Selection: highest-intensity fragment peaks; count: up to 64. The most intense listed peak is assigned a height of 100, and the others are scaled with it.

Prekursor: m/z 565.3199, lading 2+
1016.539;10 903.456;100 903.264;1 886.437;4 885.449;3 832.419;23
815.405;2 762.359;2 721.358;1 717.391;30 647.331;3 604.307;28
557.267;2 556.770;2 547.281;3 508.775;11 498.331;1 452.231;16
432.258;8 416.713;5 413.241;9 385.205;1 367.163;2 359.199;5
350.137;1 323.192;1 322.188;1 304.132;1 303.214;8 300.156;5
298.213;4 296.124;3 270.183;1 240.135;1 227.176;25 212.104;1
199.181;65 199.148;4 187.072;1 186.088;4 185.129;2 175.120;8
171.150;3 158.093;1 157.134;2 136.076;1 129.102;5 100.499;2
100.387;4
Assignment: IIADLGDEKR
How sure: 0.99
PTMs: none
Chemical formula: C48H84N14O17
Bond coverage: 9 of 9
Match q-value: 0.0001
Source protein: Methionine--tRNA ligase (metG, Q6M0E5)
Residues: 589-598
Protein's organism: Methanococcus maripaludis
Neutral mass: 1128.625 Da
Assignments:
IA-28 internal 157.134
y1-17 158.093
y1 175.120
IA internal 185.129
AD internal 187.072
a2 199.181
b2 227.176
b3 298.213
IAD internal 300.156
y2 303.214
y6^2+ 359.199
b4 413.241
y7^2+ 416.713
y3 432.258
y8^2+ 452.231
y9^2+ 508.775
y4 547.281
y5 604.307
y6 717.391
y7 832.419
y8-18 885.449
y8-17 886.437
y8 903.456
y9 1016.539

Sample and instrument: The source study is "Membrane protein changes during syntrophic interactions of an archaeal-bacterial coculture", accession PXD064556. Organisms in this study: Nitratidesulfovibrio vulgaris str. Hildenborough and Methanococcus maripaludis S2. Experimental condition: treatment: monoculture; material: whole cells; medium: CCMA medium, anaerobic, 37 °C; time: stationary phase. Digest: trypsin. MS2 spectra: HCD, acquired on Orbitrap Exploris 480.